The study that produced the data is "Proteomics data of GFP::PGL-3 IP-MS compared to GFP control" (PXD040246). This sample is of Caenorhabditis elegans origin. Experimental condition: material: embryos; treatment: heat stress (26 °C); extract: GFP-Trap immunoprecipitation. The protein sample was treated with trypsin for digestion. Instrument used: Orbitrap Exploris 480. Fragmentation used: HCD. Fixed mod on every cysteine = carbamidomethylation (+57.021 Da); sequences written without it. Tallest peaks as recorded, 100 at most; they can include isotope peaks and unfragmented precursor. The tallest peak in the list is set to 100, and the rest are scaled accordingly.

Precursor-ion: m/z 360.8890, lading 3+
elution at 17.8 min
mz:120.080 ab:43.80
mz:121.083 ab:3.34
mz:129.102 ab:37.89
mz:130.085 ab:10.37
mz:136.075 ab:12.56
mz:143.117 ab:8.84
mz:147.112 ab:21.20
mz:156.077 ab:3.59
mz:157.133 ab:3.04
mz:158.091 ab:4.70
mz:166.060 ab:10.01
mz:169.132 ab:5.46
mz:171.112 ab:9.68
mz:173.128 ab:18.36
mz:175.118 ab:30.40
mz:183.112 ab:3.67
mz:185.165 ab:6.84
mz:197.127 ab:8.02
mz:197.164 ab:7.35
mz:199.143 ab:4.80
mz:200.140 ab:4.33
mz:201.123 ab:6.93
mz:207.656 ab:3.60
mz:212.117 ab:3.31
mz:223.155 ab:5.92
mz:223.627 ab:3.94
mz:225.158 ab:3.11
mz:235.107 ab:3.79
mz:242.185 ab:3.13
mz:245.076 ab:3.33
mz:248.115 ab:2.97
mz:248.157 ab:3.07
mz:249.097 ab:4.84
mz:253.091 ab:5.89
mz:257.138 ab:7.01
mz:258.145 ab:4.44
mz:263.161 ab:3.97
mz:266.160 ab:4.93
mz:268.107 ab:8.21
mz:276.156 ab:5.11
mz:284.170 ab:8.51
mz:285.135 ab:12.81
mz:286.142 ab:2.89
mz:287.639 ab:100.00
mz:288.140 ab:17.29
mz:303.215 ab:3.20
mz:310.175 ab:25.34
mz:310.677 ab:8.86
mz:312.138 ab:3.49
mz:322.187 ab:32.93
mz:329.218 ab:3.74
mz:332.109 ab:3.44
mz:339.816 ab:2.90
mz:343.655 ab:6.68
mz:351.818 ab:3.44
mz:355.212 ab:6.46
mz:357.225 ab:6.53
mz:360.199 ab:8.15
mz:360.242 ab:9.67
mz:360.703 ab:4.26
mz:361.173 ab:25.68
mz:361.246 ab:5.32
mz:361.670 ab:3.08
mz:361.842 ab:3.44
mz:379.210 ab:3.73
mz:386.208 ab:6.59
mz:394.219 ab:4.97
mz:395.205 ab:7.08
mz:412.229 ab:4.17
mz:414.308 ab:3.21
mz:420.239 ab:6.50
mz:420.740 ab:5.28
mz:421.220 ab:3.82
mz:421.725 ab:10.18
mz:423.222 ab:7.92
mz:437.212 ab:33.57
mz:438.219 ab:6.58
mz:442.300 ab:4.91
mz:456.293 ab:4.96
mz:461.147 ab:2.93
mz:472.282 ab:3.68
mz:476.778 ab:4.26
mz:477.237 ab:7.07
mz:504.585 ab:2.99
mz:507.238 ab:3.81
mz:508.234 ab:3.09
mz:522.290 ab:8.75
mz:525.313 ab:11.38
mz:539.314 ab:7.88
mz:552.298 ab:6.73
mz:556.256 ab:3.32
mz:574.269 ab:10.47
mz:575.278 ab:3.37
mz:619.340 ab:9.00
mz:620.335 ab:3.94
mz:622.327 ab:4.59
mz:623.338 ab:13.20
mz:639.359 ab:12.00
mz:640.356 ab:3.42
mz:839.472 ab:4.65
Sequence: KISINLQHK
Reliability: high
Not ruled out: none
Modifications: none
Chemical formula: C48H85N15O13
Calculated monoisotopic mass: 1079.6451 Da
Precursor mass error: +0.0 ppm
Intensity explained: 21%
Backbone bonds with an ion: 8 of 8
Protein: tRNA (guanine-N(7)-)-methyltransferase non-catalytic subunit (wdr-4, Q23232)
Precursor neutral mass: 1079.645 Da
Peak identities: 129.102 [y1-H2O], 147.112 [y1], 639.359 [y5], 525.313 [y4], 130.085 [y1-NH3], 284.170 [y2], 539.314 [b5-NH3], 395.205 [y3-NH3], 420.239 [y7²⁺], 355.212 [p-NH3³⁺], 420.740 [y7²⁺ iso1], 394.219 [y3-H2O], 266.160 [y2-H2O], 442.300 [b4], 839.472 [y7], 622.327 [y5-NH3], 476.778 [y8²⁺], 412.229 [y3], 263.161 [y4²⁺], 329.218 [b3], 414.308 [a4], 242.185 [b2], 225.158 [b2-NH3]